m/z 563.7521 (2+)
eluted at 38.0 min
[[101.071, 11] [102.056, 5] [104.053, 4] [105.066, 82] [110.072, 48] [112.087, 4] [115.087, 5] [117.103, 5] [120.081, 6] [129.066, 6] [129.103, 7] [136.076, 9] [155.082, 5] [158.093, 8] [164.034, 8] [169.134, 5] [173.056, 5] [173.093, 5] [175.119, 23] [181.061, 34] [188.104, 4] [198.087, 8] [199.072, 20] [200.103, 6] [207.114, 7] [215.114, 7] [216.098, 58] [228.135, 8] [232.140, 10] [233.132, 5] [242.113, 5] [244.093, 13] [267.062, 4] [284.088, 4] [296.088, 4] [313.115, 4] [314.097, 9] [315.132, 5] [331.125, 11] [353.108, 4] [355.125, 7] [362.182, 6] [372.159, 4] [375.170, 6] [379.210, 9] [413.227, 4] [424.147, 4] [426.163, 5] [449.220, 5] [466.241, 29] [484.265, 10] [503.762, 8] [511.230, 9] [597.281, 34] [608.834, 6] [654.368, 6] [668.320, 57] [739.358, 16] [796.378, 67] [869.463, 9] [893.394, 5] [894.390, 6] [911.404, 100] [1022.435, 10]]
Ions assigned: 175.119 is y(1) | 232.140 is y(2) | 379.210 is y(3) | 466.241 is y(4) | 597.281 is y(5) | 668.320 is y(6) | 739.358 is y(7) | 796.378 is y(8) | 911.404 is y(9) | 216.098 is b(2) | 331.125 is b(3) | 158.093 is y(1)-NH3 | 215.114 is y(2)-NH3 | 362.182 is y(3)-NH3 | 893.394 is y(9)-H2O | 1022.435 is y(10)-NH3 | 511.230 is y(10)-H2O(2+) | 198.087 is b(2)-H2O | 199.072 is b(2)-NH3 | 313.115 is b(3)-H2O | 314.097 is b(3)-NH3 | 188.104 is a(2) | 129.066 is int. GA | 173.056 is int. N[+0.9840]G | 200.103 is int. GAA | 244.093 is int. QN[+0.9840] | 315.132 is int. N[+0.9840]GAA | 101.071 is Imm-Q | 104.053 is Imm-M | 112.087 is Imm-R-NH3 | 120.081 is Imm-F | 894.390 is y(9)-H2O 13C
Rank 1: SQN[+0.9840]GAAMSFGR (near certain, 99%)
Modifications: deamidation on N3
Chemical formula: C45H71N15O17S
Calculated mass: 1125.4873 Da
Error: +2.1 ppm
Intensity explained: 63%
Residues whose order the peaks leave open: S1-Q2

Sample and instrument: Digested with trypsin. How were the spectra acquired? On Q Exactive HF, using HCD.